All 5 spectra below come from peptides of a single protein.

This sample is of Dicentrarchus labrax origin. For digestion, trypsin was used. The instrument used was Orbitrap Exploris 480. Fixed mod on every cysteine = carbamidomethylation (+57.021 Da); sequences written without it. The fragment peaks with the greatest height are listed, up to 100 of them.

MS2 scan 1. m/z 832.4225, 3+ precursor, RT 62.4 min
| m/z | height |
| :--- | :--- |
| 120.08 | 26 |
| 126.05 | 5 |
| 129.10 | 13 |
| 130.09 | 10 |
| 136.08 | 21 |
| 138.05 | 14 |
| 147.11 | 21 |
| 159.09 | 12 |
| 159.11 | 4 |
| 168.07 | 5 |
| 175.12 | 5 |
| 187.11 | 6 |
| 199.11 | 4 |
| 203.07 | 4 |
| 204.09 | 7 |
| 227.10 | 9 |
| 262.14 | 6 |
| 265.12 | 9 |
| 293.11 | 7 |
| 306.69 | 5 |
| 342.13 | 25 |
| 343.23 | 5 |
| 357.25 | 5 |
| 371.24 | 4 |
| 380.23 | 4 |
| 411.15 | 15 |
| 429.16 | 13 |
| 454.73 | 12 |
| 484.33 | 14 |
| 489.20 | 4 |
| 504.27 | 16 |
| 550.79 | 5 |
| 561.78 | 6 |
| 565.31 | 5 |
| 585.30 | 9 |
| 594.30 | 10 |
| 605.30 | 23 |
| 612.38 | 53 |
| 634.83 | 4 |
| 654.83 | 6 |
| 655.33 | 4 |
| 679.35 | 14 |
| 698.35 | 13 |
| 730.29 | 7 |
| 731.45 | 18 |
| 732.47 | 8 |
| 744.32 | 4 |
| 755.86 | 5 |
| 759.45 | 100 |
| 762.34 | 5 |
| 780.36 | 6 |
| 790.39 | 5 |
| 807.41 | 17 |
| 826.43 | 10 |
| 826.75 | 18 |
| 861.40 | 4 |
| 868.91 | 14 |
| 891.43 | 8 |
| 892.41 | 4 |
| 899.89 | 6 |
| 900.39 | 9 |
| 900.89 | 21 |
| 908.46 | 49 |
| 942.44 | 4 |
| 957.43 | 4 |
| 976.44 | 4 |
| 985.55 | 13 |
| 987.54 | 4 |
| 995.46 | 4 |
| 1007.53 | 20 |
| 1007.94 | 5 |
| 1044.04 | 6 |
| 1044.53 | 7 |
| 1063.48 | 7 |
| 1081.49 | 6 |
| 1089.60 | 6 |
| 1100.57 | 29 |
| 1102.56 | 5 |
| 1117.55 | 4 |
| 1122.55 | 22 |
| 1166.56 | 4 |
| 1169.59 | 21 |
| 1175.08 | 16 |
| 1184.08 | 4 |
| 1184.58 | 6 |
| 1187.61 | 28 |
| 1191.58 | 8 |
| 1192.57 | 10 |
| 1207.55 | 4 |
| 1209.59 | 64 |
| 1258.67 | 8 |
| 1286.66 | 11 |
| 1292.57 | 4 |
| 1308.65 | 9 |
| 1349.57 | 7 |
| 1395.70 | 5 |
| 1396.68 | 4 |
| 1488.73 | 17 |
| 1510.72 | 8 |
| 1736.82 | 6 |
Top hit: RITIQFPEDSVSDVTQNRFDK (0.99)
Matched peaks:
120.08	imm. F
129.10	y1-H2O+
130.09	y1-NH3+
147.11	y1+
159.11	int(SV-CO)
187.11	int(SV)
199.11	int(PE-CO)
203.07	int(DS)
227.10	int(PE)
262.14	y2+
306.69	b5++
342.13	int(PED)
371.24	b3+
380.23	b6++
429.16	int(PEDS)
454.73	y7++
484.33	b4+
489.20	int(FPED)
504.27	y8++
550.79	b9++
561.78	y9++
565.31	y4+
585.30	b10-H2O++
594.30	b10++
605.30	y10++
612.38	b5+
634.83	b11-H2O++
654.83	y11++
679.35	y5+
698.35	y12++
731.45	a6+
755.86	y13++
759.45	b6+
790.39	y6-NH3+
807.41	y6+
826.43	parent-H2O+++
826.75	parent-NH3+++
868.91	y15++
891.43	y7-NH3+
908.46	y7+
942.44	y16++
985.55	b8+
1007.53	y8+
1100.57	b9+
1122.55	y9+
1166.56	b20-NH3++
1169.59	b10-H2O+
1175.08	b20++
1187.61	b10+
1191.58	y10-H2O+
1192.57	y10-NH3+
1209.59	y10+
1258.67	a11+
1286.66	b11+
1308.65	y11+
1395.70	y12+
1488.73	b13+
1510.72	y13+
1736.82	y15+

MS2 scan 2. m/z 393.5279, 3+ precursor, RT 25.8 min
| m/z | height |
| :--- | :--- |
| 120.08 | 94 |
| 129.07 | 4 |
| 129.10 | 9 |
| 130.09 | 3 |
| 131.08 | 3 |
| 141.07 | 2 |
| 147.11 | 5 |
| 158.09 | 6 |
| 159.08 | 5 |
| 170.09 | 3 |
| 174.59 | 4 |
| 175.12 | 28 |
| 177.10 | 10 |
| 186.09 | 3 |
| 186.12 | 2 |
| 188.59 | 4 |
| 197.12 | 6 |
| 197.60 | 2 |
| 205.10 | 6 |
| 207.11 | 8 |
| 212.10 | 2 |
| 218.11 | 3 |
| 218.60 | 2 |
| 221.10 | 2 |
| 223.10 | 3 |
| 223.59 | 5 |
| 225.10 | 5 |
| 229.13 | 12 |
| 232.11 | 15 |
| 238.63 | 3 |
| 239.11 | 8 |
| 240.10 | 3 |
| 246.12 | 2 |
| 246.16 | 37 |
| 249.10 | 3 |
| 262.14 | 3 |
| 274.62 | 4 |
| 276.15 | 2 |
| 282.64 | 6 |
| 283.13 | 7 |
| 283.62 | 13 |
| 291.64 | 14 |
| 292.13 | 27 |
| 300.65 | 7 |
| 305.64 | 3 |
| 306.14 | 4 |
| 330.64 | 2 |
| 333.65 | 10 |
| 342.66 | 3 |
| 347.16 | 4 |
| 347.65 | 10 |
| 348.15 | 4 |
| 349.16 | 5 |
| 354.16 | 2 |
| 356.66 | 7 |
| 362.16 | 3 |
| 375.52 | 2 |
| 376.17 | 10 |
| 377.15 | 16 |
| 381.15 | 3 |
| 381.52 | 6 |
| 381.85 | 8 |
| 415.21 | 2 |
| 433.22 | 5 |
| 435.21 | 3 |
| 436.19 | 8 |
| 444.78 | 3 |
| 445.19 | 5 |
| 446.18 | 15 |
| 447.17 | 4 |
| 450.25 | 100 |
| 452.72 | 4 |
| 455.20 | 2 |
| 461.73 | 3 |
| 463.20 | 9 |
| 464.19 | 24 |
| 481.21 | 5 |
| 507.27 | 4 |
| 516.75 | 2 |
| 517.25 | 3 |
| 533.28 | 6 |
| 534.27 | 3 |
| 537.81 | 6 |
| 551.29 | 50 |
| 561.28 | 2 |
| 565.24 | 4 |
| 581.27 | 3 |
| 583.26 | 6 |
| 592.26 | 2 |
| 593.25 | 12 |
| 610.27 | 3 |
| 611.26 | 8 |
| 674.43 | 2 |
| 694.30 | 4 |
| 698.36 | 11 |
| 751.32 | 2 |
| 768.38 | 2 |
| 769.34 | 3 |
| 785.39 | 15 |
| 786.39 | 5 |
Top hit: QQHSFTGFAR (0.99)
Matched peaks:
120.08	imm. F
131.08	int(TG-CO)
141.07	int(TG-H2O)
158.09	y1-NH3+
159.08	int(TG)
175.12	y1+
177.10	int(GF-CO)
188.59	b3-H2O++
197.12	y3++
197.60	b3++
205.10	int(GF)
225.10	int(HS)
229.13	a2+
232.11	b4-H2O++
239.11	b2-H2O+
240.10	b2-NH3+
246.16	y2+
276.15	y5++
305.64	b5-H2O++
306.14	int(FTG)
356.66	b6-NH3++
377.15	b3-NH3+
433.22	y4-NH3+
450.25	y4+
452.72	y8-H2O++
461.73	y8++
463.20	b4-H2O+
464.19	b4-NH3+
481.21	b4+
516.75	y9-H2O++
517.25	y9-NH3++
533.28	y5-H2O+
534.27	y5-NH3+
551.29	y5+
610.27	b5-H2O+
611.26	b5-NH3+
698.36	y6+
785.39	y7+

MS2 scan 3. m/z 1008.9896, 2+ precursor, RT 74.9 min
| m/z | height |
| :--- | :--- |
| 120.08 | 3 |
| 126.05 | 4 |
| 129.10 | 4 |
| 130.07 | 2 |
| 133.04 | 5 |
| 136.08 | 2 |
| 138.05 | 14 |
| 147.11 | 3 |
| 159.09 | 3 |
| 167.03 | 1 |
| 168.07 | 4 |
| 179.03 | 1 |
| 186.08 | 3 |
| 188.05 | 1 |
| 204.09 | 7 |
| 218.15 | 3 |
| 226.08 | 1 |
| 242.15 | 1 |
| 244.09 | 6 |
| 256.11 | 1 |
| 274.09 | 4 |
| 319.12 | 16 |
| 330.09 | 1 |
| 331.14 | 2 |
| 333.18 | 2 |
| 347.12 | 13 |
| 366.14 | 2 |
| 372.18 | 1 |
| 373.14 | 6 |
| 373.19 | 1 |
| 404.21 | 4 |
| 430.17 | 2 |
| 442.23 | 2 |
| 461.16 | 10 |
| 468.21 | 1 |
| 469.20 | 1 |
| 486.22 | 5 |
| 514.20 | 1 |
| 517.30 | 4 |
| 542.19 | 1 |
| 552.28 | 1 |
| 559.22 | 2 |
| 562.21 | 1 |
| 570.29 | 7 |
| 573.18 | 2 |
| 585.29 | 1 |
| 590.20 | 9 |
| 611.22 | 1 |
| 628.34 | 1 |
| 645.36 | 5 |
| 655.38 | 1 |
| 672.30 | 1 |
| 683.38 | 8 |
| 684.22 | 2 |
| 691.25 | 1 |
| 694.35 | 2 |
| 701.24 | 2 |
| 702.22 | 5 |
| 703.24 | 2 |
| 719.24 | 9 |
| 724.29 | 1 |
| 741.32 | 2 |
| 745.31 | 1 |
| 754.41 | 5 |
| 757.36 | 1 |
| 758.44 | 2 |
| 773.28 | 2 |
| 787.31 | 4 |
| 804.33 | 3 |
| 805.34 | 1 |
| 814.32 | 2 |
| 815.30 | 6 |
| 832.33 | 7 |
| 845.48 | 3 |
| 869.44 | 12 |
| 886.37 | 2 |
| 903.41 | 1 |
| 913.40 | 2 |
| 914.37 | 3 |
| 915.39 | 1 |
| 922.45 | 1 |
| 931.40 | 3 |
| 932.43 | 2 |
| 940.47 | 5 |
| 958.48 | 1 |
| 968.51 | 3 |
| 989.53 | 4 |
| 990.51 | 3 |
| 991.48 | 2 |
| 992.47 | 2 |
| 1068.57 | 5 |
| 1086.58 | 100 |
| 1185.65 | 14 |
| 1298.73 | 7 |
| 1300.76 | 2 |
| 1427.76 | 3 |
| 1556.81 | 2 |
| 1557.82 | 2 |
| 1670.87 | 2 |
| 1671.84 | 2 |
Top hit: CWNEELVPGSSIQIADAK (0.99)
Matched peaks:
129.10	y1-H2O+
133.04	a1+
147.11	y1+
159.09	imm. W
218.15	y2+
226.08	int(NE-H2O)
242.15	int(IQ)
244.09	int(NE)
319.12	a2+
333.18	y3+
347.12	b2+
372.18	int(EEL)
373.14	int(NEE)
404.21	y4+
430.17	int(WNE)
442.23	int(PGSSI)
461.16	b3+
486.22	int(NEEL)
517.30	y5+
559.22	int(WNEE)
562.21	a4+
570.29	int(PGSSIQ)
573.18	b4-NH3+
590.20	b4+
645.36	y6+
691.25	a5+
702.22	b5-NH3+
719.24	b5+
758.44	y7+
814.32	b6-H2O+
815.30	b6-NH3+
832.33	b6+
845.48	y8+
903.41	a7+
914.37	b7-NH3+
931.40	b7+
989.53	y10+
1068.57	y11-H2O+
1086.58	y11+
1185.65	y12+
1298.73	y13+
1427.76	y14+
1556.81	y15+
1557.82	y15+ M+1
1670.87	y16+

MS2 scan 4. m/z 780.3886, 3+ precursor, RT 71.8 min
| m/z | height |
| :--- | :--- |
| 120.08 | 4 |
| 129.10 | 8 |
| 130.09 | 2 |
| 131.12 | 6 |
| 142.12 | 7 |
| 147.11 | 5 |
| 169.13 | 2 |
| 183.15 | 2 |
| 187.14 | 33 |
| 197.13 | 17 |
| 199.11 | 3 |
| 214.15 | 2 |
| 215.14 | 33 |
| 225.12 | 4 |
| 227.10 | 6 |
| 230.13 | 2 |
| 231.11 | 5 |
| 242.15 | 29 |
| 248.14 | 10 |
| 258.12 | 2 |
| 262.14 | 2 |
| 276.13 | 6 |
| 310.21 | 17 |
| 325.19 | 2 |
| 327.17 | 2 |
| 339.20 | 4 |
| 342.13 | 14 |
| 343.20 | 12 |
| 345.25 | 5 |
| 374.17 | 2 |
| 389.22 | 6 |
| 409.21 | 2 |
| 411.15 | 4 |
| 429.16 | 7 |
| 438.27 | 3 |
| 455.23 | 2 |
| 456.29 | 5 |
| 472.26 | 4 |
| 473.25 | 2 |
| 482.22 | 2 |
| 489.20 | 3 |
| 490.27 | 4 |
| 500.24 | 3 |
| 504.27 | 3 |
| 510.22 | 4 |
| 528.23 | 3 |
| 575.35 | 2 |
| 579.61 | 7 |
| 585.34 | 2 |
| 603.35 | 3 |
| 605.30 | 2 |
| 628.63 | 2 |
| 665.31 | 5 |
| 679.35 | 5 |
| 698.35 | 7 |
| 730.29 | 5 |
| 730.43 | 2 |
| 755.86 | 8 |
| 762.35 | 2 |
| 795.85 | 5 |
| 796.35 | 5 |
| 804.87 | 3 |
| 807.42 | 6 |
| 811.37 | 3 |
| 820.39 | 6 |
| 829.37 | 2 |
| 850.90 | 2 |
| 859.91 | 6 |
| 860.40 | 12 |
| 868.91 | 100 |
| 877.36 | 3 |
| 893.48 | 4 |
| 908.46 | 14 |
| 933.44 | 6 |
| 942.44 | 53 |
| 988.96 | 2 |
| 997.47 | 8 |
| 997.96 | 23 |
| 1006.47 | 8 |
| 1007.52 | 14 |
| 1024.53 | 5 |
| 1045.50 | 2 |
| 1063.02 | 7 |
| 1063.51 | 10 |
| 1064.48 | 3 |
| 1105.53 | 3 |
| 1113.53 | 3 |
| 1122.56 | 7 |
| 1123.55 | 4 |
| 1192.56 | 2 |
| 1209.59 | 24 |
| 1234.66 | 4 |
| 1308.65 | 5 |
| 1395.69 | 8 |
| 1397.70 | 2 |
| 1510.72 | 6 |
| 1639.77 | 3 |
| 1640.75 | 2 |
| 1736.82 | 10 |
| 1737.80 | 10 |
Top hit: ITIQFPEDSVSDVTQNRFDK (0.99)
Matched peaks:
120.08	imm. F
129.10	y1-H2O+
130.09	y1-NH3+
147.11	y1+
187.14	a2+
197.13	b2-H2O+
199.11	int(PE-CO)
214.15	int(IQ-CO)
215.14	b2+
227.10	int(PE)
242.15	int(IQ)
248.14	int(QF-CO)
262.14	y2+
276.13	int(QF)
310.21	b3-H2O+
325.19	int(TIQ-H2O)
342.13	int(PED)
343.20	int(TIQ)
374.17	int(FPE)
389.22	int(IQF)
409.21	y3+
429.16	int(PEDS)
438.27	b4-H2O+
456.29	b4+
489.20	int(FPED)
504.27	y8++
528.23	int(PEDSV)
575.35	a5+
585.34	b5-H2O+
603.35	b5+
605.30	y10++
679.35	y5+
698.35	y12++
755.86	y13++
807.42	y6+
811.37	y14-H2O++
820.39	y14++
859.91	y15-H2O++
860.40	y15-NH3++
868.91	y15++
908.46	y7+
933.44	y16-H2O++
942.44	y16++
997.47	y17-H2O++
997.96	y17-NH3++
1006.47	y17++
1007.52	y8+
1063.02	y18++
1105.53	y9-NH3+
1113.53	y19++
1122.56	y9+
1192.56	y10-NH3+
1209.59	y10+
1308.65	y11+
1395.69	y12+
1510.72	y13+
1639.77	y14+
1736.82	y15+

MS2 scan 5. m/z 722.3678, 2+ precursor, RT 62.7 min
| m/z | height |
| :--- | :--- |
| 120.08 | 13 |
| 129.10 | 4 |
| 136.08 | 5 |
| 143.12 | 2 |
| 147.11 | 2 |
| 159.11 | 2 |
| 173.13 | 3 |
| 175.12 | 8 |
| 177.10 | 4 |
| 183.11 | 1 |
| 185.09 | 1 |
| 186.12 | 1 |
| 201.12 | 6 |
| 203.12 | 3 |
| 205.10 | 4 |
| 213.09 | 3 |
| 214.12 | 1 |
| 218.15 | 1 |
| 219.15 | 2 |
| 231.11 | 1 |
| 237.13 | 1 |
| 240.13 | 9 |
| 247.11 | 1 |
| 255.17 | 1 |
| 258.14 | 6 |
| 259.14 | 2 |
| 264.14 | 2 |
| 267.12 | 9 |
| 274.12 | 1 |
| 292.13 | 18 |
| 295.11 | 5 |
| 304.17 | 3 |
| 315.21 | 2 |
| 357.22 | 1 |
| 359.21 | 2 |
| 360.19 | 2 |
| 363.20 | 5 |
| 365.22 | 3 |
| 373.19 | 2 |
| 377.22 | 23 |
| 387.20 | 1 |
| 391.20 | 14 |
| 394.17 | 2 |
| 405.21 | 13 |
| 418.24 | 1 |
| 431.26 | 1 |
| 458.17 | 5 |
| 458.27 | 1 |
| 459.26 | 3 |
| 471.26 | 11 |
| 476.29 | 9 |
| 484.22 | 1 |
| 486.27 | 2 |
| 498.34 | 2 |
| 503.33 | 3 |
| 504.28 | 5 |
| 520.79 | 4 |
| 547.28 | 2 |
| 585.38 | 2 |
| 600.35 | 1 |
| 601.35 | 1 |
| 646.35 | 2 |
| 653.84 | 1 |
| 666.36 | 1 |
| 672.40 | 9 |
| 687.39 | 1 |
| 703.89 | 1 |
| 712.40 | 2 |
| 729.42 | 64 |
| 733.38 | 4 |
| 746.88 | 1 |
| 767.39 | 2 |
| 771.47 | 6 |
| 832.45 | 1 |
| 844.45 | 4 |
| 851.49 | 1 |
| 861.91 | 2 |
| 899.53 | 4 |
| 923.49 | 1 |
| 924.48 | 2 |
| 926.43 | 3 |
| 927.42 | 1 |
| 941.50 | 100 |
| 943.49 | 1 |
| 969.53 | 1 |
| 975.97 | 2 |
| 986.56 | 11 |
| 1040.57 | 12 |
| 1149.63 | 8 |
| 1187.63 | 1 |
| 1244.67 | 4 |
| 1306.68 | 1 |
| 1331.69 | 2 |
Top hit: M[+15.9949]FYSQVSSPLLR (0.99)
Matched peaks:
120.08	imm. F
136.08	imm. Y
175.12	y1+
231.11	b2-CH4SO+
267.12	a2+
295.11	b2+
394.17	b3-CH4SO+
458.17	b3+
498.34	y4+
585.38	y5+
672.40	y6+
771.47	y7+
899.53	y8+
969.53	y9-NH3+
986.56	y9+
1149.63	y10+

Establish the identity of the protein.
Inter-alpha-trypsin inhibitor heavy chain 2 (itih2, A0A8C4NZU9).

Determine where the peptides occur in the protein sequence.
CWNEELVPGSSIQIADAK (364-381), MFYSQVSSPLLR (495-506), RITIQFPEDSVSDVTQNRFDK (507-527), ITIQFPEDSVSDVTQNRFDK (508-527), QQHSFTGFAR (579-588).

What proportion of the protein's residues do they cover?
Covered residues: 61/960 (6%).